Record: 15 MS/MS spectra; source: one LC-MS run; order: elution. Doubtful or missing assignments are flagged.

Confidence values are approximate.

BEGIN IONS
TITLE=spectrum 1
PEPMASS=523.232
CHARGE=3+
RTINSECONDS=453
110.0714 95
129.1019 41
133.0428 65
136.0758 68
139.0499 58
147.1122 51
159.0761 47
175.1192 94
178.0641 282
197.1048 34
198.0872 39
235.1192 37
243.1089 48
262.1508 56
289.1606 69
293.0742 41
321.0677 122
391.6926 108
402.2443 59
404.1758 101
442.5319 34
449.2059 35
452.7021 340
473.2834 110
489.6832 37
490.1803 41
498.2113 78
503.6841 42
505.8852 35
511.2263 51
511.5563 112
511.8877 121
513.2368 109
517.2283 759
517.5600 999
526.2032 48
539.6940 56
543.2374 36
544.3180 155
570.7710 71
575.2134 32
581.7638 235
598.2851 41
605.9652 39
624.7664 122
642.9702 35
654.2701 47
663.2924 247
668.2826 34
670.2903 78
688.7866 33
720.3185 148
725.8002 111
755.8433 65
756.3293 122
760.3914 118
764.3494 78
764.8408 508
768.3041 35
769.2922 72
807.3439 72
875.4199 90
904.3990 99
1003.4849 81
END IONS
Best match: QNYHQDSEAAINR with a sodium ion in place of a proton (+21.982 Da) (unlocalised)
Confidence: very likely
Could also be: none close
Fragment matches:
110.0714 Imm-H
136.0758 Imm-Y
175.1192 y1
243.1089 b2
289.1606 y2
402.2443 y3
442.5319 y11 3+
449.2059 y8 2+
473.2834 y4
503.6841 b8-H2O 2+
513.2368 y9 2+
517.2283 precursor-H2O 3+
517.5600 precursor-NH3 3+
526.2032 b4-NH3
539.6940 b9-NH3 2+
543.2374 b4
544.3180 y5
575.2134 b10-NH3 2+
581.7638 y10 2+
654.2701 b5-NH3
663.2924 y11 2+
688.7866 b12-NH3 2+
720.3185 y12 2+
760.3914 y7

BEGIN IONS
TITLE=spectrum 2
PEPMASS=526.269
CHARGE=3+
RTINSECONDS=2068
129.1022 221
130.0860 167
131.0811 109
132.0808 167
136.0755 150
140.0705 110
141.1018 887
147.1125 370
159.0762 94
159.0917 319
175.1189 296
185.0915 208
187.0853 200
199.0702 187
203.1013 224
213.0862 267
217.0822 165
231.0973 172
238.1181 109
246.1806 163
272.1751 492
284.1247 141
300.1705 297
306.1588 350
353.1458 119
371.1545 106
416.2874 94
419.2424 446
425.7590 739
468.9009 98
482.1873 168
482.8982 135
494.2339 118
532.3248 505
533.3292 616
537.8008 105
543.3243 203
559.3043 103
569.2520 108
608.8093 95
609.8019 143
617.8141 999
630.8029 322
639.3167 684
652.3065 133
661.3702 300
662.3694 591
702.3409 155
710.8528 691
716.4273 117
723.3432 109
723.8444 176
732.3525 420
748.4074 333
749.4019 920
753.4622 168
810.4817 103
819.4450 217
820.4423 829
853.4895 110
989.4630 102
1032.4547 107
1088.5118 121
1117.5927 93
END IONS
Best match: LWC[Carbamidomethyl]TYHEK[Carbamyl]GLVK
Confidence: very likely
Could also be: none close
Fragment matches:
129.1022 y1-H2O
130.0860 y1-NH3
136.0755 Imm-Y
147.1125 y1
159.0917 Imm-W
246.1806 y2
272.1751 a2
300.1705 b2
416.2874 y4
559.3043 y9 2+
630.8029 y10-NH3 2+
639.3167 y10 2+
716.4273 y6
723.3432 y11-H2O 2+
723.8444 y11-NH3 2+
732.3525 y11 2+
853.4895 y7
1117.5927 y9

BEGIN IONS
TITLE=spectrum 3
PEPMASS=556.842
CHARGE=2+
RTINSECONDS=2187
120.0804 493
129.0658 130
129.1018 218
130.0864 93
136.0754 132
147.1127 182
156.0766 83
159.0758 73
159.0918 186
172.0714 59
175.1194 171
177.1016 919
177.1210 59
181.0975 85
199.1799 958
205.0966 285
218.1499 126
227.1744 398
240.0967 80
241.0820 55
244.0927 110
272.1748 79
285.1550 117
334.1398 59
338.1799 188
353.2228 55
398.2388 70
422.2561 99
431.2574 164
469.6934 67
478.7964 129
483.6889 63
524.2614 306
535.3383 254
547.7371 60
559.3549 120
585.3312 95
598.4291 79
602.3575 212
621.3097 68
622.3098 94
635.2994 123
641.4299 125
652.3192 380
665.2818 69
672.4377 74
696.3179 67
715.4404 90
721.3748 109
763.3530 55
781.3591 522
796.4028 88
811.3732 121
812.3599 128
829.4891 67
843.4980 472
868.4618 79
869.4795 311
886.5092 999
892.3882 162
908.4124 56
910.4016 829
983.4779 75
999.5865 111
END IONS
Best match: LLGNIK[Carbamyl]NVAK
Confidence: very likely
Could also be: none close
Fragment matches:
129.1018 y1-H2O
130.0864 y1-NH3
147.1127 y1
199.1799 a2
218.1499 y2
227.1744 b2
285.1550 int LGN
398.2388 b4
431.2574 y4
585.3312 y5-NH3
602.3575 y5
715.4404 y6
829.4891 y7
869.4795 y8-NH3
886.5092 y8
999.5865 y9

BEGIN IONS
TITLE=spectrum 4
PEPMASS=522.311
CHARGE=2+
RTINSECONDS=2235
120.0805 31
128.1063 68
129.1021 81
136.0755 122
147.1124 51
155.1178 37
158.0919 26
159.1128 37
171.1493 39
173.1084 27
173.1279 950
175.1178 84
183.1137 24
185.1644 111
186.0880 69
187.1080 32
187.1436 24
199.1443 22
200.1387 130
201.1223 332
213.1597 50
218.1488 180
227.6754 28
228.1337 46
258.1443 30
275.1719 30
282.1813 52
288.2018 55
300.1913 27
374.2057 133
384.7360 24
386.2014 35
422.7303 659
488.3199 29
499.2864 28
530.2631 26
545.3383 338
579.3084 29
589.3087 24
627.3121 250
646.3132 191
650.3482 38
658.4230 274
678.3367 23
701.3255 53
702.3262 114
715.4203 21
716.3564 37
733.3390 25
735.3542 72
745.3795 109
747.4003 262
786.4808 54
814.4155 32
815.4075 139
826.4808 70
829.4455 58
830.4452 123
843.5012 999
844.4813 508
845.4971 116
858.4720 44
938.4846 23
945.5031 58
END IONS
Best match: TVGQLGTVLR
Confidence: near certain
Could also be: none close
Fragment matches:
158.0919 y1-NH3
173.1279 a2
175.1178 y1
183.1137 b2-H2O
185.1644 int VL-CO
186.0880 int GQ
201.1223 b2
213.1597 int VL
258.1443 b3
288.2018 y2
384.7360 y7-H2O 2+
386.2014 b4
488.3199 y4
499.2864 b5
545.3383 y5
658.4230 y6
786.4808 y7
826.4808 y8-NH3
843.5012 y8

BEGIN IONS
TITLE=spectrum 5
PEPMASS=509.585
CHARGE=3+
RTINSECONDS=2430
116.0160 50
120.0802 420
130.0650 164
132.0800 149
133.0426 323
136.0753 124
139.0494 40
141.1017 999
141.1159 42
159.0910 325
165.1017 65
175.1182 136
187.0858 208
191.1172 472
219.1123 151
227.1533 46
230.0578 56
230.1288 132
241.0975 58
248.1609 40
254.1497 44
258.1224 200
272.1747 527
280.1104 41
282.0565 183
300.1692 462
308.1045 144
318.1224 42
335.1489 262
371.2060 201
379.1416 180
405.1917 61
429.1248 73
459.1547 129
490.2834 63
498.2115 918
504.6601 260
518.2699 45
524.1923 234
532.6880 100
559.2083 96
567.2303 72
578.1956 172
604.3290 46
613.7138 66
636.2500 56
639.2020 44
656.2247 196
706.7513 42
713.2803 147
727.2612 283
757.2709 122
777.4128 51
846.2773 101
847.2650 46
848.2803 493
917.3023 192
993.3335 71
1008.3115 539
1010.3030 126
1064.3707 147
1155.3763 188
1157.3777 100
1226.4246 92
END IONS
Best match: C[Carbamidomethyl]GHGFPGPLNIETK
Confidence: toss-up
Could also be: none close
Fragment matches:
120.0802 Imm-F
133.0426 a1
248.1609 y2
280.1104 b5 2+
490.2834 y4
559.2083 b5
604.3290 y5
713.2803 b7

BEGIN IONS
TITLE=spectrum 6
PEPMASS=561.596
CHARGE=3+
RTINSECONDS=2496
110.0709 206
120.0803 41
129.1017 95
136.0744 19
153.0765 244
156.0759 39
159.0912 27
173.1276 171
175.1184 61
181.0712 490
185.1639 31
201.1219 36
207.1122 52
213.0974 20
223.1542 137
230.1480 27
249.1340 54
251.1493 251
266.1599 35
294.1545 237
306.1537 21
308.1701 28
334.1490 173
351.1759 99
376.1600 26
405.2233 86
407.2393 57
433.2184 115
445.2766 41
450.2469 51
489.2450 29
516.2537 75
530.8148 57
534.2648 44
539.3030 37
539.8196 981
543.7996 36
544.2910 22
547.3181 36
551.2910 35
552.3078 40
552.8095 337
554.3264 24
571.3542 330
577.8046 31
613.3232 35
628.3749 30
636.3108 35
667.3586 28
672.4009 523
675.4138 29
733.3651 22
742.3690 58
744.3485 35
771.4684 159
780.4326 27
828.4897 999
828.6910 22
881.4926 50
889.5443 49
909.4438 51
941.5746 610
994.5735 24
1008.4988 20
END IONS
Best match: TKPSDEEM[Oxidation]LFIYGH
Confidence: toss-up
Could also be: TKP[Oxidation]SDEEMLFIYGH (long shot)
Fragment matches, taking the likeliest candidate:
110.0709 Imm-H
120.0803 Imm-F
136.0744 Imm-Y
156.0759 y1
213.0974 y2
230.1480 b2
376.1600 y3
489.2450 y4
636.3108 y5

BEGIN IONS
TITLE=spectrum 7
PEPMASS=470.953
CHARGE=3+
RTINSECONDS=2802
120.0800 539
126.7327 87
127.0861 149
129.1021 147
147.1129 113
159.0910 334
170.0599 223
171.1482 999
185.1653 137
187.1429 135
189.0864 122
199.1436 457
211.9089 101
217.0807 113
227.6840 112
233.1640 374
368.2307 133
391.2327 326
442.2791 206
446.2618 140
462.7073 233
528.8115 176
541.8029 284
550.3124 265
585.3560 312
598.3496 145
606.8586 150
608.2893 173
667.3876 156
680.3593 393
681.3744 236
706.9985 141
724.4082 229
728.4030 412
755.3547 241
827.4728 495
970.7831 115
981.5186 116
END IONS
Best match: VVITK[Carbamyl]VVTHPFK
Confidence: very likely
Could also be: none close
Fragment matches:
120.0800 Imm-F
129.1021 y1-H2O
147.1129 y1
171.1482 a2
199.1436 b2
391.2327 y3
442.2791 b8 2+
541.8029 y9-NH3 2+
550.3124 y9 2+
598.3496 y10-NH3 2+
606.8586 y10 2+
728.4030 y6
827.4728 y7

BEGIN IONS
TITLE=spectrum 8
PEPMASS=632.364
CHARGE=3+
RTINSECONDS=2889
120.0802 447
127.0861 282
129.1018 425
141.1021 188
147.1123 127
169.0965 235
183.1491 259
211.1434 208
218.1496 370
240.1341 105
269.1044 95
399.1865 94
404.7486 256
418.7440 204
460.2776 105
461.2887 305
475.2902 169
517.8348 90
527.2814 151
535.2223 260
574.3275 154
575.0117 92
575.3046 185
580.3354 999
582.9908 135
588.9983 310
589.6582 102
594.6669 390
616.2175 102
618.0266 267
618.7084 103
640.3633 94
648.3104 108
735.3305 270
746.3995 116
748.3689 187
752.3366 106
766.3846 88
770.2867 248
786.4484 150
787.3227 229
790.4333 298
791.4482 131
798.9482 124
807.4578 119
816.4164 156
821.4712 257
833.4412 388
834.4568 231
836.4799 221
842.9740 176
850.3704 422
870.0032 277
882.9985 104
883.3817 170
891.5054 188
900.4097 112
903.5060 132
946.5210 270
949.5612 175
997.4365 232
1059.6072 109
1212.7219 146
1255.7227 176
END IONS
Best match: LPATEKPVLLSK[Carbamyl]DIEAK
Confidence: very likely
Could also be: none close
Fragment matches:
129.1018 y1-H2O
147.1123 y1
183.1491 a2
211.1434 b2
218.1496 y2
399.1865 int PATE
418.7440 b8 2+
460.2776 y4
475.2902 b9 2+
527.2814 int PATEK
575.3046 y5
594.6669 y16 3+
640.3633 b6
746.3995 y6
798.9482 y14-NH3 2+
807.4578 y14 2+
816.4164 y7-NH3
833.4412 y7
834.4568 y15-NH3 2+
836.4799 b8
842.9740 y15 2+
882.9985 y16-NH3 2+
891.5054 y16 2+
946.5210 y8
949.5612 b9
1059.6072 y9
1255.7227 y11

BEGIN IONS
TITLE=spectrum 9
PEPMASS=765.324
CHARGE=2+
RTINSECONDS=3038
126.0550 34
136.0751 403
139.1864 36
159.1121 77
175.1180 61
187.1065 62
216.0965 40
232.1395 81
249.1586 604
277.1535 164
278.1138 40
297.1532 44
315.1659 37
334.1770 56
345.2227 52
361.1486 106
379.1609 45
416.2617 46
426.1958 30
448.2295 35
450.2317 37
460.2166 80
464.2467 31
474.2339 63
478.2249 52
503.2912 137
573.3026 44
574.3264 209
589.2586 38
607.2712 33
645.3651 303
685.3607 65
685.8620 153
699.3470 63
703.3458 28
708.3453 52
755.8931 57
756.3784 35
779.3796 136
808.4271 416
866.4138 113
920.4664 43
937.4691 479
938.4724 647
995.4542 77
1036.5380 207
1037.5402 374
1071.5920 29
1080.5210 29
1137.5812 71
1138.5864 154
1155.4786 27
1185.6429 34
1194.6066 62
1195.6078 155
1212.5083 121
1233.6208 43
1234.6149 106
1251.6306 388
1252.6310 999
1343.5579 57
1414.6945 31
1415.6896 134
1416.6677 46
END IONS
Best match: SVMGC[Carbamidomethyl]ESPSFSWR
Confidence: very likely
Could also be: none close
Fragment matches:
159.1121 a2
175.1180 y1
187.1065 b2
448.2295 y3
779.3796 y6
866.4138 y7
995.4542 y8
1155.4786 y9
1212.5083 y10
1343.5579 y11

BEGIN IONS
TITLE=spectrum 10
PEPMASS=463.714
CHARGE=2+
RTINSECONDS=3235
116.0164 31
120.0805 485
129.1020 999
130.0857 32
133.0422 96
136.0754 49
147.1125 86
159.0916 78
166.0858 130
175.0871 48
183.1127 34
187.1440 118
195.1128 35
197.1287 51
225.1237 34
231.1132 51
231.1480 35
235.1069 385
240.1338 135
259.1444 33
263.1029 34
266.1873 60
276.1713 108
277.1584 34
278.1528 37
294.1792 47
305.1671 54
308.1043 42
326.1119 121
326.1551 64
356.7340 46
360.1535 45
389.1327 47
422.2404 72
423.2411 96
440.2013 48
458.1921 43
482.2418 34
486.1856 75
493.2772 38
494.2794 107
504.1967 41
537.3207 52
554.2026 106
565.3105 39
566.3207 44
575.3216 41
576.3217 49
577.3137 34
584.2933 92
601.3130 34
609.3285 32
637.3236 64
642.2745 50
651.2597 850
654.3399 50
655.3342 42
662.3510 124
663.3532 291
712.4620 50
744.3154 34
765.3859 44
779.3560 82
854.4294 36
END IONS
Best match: FKPPMC[Carbamidomethyl]F
Confidence: near certain
Could also be: none close
Fragment matches:
120.0805 Imm-F
133.0422 Imm-C(cam)
166.0858 y1
259.1444 b2-NH3
276.1713 b2
308.1043 y2-H2O
326.1119 y2
554.2026 y4
584.2933 b5-NH3
601.3130 b5
651.2597 y5
744.3154 b6-NH3
779.3560 y6

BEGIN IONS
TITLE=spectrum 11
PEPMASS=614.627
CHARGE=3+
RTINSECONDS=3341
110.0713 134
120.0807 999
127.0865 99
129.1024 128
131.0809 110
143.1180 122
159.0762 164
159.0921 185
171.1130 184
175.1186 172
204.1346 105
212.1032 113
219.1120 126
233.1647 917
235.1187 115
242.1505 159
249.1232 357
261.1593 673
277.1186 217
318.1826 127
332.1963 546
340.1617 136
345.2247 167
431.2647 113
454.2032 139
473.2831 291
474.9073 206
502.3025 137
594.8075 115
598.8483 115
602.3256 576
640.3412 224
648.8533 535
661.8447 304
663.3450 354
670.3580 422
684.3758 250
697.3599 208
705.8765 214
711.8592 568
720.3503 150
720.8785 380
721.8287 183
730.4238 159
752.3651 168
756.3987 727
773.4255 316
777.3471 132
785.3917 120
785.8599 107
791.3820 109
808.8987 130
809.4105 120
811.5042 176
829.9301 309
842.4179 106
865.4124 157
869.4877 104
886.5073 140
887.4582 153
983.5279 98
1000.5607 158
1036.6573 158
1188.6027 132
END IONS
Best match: SALQSINEWAAQTTDGK + a sodium ion in place of a proton (+21.982 Da) (site open)
Confidence: toss-up
Could also be: none close
Fragment matches:
129.1024 y1-H2O
131.0809 a2
159.0762 b2
159.0921 Imm-W
204.1346 y2
697.3599 b7-NH3
720.3503 y7
721.8287 y13 2+
777.3471 y14-NH3 2+
785.8599 y14 2+
791.3820 y8
865.4124 b8

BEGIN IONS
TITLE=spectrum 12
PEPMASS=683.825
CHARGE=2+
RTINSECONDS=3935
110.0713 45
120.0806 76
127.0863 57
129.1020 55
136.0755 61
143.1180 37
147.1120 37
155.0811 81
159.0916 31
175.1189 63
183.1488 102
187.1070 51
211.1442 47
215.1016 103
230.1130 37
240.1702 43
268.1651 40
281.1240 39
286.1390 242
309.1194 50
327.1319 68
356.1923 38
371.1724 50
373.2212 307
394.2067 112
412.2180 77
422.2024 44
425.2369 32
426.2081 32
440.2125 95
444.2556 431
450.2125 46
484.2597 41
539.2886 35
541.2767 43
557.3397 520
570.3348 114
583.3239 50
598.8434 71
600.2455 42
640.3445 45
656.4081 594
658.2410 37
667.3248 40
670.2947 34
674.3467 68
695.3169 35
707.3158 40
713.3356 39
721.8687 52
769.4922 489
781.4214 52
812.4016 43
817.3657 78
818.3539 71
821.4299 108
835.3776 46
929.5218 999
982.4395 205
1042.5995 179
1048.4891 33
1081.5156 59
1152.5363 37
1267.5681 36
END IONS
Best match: VDAVFQQEHFF
Confidence: near certain
Could also be: none close
Fragment matches:
110.0713 Imm-H
120.0806 Imm-F
187.1070 a2
215.1016 b2
286.1390 b3
450.2125 y3
707.3158 y5
817.3657 y6-H2O
818.3539 y6-NH3
835.3776 y6
982.4395 y7
1081.5156 y8
1152.5363 y9
1267.5681 y10

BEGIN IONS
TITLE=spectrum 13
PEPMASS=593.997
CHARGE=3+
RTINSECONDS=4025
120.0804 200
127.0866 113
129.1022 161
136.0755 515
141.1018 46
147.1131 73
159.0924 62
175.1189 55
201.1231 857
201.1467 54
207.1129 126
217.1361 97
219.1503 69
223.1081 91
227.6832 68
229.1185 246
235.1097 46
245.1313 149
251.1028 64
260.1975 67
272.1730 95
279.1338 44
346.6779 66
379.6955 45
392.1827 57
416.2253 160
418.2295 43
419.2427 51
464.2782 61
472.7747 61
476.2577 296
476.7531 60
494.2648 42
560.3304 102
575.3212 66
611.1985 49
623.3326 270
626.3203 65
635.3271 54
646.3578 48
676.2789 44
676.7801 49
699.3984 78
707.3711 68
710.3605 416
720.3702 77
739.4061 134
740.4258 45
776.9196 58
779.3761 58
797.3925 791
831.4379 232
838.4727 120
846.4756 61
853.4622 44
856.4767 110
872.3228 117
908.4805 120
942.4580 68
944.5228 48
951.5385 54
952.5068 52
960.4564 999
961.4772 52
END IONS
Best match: AK[Carbamyl]FVGDPALVLNDIHK
Confidence: long shot
Could also be: none close
Fragment matches:
120.0804 Imm-F
129.1022 y1-H2O
147.1131 y1
379.6955 b7 2+
494.2648 y4-H2O
560.3304 y10 2+
626.3203 y5
646.3578 y12 2+
739.4061 y6
838.4727 y7
846.4756 y15-NH3 2+

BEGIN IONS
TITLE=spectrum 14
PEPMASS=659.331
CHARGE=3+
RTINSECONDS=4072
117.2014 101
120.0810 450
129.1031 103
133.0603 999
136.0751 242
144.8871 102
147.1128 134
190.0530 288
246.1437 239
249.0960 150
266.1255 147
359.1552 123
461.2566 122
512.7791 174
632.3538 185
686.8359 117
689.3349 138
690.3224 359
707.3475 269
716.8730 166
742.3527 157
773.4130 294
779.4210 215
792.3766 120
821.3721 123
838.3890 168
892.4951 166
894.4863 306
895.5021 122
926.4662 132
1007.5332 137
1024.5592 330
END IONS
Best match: QHIVNDMNPGNLHLFIN
Confidence: very likely
Could also be: none close
Fragment matches:
120.0810 Imm-F
133.0603 y1
246.1437 y2
249.0960 b2-NH3
266.1255 b2
461.2566 b4-NH3
512.7791 y9 2+
632.3538 int PGNLHL
689.3349 b6-H2O
690.3224 b6-NH3
707.3475 b6
792.3766 b14 2+
821.3721 b7-NH3
838.3890 b7
1007.5332 y9-NH3
1024.5592 y9

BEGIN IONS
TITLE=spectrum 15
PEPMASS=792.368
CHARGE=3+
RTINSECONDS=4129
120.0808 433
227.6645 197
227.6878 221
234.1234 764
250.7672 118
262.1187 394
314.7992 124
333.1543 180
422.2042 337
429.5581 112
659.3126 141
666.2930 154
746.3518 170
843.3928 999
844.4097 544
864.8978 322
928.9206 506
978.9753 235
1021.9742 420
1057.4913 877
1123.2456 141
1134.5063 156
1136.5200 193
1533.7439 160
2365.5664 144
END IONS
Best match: NFASVQGVSLESGSFPSYSAYR + a sodium ion in place of a proton (+21.982 Da) (site open)
Confidence: toss-up
Could also be: none close
Fragment matches:
120.0808 Imm-F
234.1234 a2
262.1187 b2
333.1543 b3
422.2042 y7 2+
659.3126 y5
746.3518 y6
843.3928 y7
864.8978 y16 2+
928.9206 y17 2+
1021.9742 y19 2+
1057.4913 y20 2+
1134.5063 y10
1136.5200 b11-H2O

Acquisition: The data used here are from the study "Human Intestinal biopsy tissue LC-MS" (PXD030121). The origin of the sample is Homo sapiens. Experimental condition: material: colon biopsy tissue; clinical group: severe ulcerative colitis; treatment: none (no infliximab history). Digested with trypsin. The measurements used Orbitrap Exploris 480 as the mass spectrometer and HCD for fragmentation.